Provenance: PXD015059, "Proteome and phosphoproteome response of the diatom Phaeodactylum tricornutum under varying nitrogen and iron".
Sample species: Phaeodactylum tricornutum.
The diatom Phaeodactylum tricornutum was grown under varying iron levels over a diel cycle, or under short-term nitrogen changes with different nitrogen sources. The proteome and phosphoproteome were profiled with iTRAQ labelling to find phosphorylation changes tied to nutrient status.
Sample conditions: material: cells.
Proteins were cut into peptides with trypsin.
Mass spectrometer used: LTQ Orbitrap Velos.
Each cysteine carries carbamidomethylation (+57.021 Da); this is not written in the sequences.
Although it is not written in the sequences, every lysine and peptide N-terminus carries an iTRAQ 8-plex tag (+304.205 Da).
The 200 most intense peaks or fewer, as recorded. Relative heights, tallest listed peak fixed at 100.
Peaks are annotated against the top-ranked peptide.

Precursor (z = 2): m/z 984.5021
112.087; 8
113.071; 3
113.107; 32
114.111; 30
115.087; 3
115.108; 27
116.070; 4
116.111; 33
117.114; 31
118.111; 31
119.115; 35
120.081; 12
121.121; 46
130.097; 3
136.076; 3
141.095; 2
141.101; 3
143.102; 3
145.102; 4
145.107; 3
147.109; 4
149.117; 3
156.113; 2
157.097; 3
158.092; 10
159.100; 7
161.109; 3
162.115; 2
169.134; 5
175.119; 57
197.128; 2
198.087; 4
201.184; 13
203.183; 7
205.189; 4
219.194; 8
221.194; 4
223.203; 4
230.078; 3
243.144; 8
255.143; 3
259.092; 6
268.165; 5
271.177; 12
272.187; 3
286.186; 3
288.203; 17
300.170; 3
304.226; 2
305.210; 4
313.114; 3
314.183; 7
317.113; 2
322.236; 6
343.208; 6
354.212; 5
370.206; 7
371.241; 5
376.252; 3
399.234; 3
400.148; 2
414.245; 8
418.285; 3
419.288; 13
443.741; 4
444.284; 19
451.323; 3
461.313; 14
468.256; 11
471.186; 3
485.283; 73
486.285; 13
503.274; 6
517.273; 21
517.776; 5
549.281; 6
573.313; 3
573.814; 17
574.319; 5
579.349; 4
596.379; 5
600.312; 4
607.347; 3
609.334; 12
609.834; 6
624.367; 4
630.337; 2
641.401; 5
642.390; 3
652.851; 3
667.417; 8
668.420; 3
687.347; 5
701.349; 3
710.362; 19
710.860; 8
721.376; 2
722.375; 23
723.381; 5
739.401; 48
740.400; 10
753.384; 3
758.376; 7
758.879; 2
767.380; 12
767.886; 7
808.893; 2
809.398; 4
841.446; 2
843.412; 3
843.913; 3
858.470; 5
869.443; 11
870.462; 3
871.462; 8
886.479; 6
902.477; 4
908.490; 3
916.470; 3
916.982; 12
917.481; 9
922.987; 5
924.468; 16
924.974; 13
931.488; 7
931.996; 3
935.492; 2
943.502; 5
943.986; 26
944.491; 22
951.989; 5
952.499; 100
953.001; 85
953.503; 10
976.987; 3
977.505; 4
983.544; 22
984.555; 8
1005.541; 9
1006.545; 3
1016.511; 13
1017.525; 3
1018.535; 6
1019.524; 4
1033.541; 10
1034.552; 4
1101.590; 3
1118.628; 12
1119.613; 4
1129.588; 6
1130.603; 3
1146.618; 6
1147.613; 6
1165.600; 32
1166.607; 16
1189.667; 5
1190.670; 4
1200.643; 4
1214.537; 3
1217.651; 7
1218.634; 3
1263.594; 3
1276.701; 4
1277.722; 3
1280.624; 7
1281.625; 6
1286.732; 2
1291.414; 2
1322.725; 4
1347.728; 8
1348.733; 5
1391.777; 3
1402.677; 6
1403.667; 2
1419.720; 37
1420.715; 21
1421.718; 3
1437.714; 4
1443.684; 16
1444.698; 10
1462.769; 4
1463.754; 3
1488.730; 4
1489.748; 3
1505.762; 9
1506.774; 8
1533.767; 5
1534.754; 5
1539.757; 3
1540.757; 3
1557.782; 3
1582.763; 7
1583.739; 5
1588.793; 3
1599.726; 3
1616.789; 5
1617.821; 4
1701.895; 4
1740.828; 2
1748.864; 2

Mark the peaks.
imm R-NH3	112.087
tag reporter	113.107
tag reporter	114.111
tag reporter	115.108
tag reporter	116.111
tag reporter	117.114
tag reporter	118.111
tag reporter	119.115
tag reporter	121.121
imm Y	136.076
y1-NH3	158.092
y1	175.119
y2-NH3	271.177
y2	288.203
tag ion	305.210
y3-CH4SO	371.241
b1	461.313
y4-CH4SO	485.283
y4-CH4SO 13C	486.285
y4	549.281
b6 2+	573.814
b6 2+ 13C	574.319
a2	596.379
y5-CH4SO	600.312
b2-NH3	607.347
b7 2+	609.334
b7 2+ 13C	609.834
b8 2+	652.851
b9-H2O 2+	701.349
b9 2+	710.362
b9 2+ 13C	710.860
b3-NH3	722.375
b3-NH3 13C	723.381
b3	739.401
b3 13C	740.400
b10-H2O 2+	758.376
b10-H2O 2+ 13C	758.879
b10 2+	767.380
b10 2+ 13C	767.886
b4-NH3	869.443
y8-CH4SO	871.462
b4	886.479
precursor-CH4SO 2+	952.499
precursor-CH4SO 2+ 13C	953.001
precursor-CH4SO 2+ 13C2	953.503
a5	1005.541
a5 13C	1006.545
b5-NH3	1016.511
y9-CH4SO	1018.535
b5	1033.541
b5 13C	1034.552
a6	1118.628
b6-NH3	1129.588
b6	1146.618
b6 13C	1147.613
y10-CH4SO	1165.600
y10-CH4SO 13C	1166.607
a7	1189.667
a7 13C	1190.670
b7-NH3	1200.643
b7	1217.651
y11-CH4SO	1280.624
y11-CH4SO 13C	1281.625
b9-NH3	1402.677
b9	1419.720
b9 13C	1420.715
b9 13C2	1421.718
y12-CH4SO	1443.684
y12-CH4SO 13C	1444.698
a10	1505.762
a10 13C	1506.774
b10	1533.767
b11-CH4SO	1616.789

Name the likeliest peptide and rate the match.
- RYDFFLASDNM(+15.99)IR (very high, 99%)